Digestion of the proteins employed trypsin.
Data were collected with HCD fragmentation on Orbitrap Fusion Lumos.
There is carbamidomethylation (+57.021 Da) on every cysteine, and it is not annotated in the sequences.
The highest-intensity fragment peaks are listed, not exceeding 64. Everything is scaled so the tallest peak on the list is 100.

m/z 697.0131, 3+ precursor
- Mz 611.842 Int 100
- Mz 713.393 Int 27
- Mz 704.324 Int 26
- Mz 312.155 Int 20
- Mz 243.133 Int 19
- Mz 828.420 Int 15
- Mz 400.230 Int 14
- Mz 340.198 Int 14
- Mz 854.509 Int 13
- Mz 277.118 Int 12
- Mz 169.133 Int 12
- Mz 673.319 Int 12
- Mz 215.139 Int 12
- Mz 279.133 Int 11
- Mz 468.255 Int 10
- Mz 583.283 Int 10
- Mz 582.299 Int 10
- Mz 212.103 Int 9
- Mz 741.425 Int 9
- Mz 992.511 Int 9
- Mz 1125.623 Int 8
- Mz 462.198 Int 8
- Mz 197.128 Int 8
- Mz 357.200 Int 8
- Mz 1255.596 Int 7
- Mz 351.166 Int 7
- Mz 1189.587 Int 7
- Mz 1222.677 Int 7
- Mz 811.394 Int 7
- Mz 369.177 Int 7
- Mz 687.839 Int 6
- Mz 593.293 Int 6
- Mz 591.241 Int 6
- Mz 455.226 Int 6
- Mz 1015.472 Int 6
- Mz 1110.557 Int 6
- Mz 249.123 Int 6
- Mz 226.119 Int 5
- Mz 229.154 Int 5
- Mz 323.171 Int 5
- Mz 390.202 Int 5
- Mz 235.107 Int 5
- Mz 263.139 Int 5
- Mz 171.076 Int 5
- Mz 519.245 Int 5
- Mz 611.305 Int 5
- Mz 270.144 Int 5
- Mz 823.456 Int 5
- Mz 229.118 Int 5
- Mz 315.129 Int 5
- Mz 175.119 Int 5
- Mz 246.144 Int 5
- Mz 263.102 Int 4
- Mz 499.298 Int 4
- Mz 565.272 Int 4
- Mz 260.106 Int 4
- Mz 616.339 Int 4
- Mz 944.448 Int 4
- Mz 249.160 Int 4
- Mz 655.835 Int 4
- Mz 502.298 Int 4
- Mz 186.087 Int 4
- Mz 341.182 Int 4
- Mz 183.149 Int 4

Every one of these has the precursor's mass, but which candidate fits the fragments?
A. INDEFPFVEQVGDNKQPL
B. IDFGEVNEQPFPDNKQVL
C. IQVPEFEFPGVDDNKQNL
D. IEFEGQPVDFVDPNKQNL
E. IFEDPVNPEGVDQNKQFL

The answer is D.

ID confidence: very high, 99%
Ion assignments: y2 +NL at 246.144, y4 +KQ at 502.298, y5 +N at 616.339, y6 +P at 713.393, y6++ at 357.200, y7 +D at 828.420, y10 +DFV at 1189.587, b2 +IE at 243.133, b3 +F at 390.202, b4 +E at 519.245, b6 +GQ at 704.324, b9 +PVD at 1015.472, y2-NH3 at 229.118, y7-NH3 at 811.394, a2 at 215.139, int. PVD at 312.155, int. EGQ at 315.129, int. PNK at 340.198, int. DPNK at 455.226, int. FEGQ at 462.198, int. PNKQ at 468.255, int. PNKQN at 582.299, int. PVDFVD at 673.319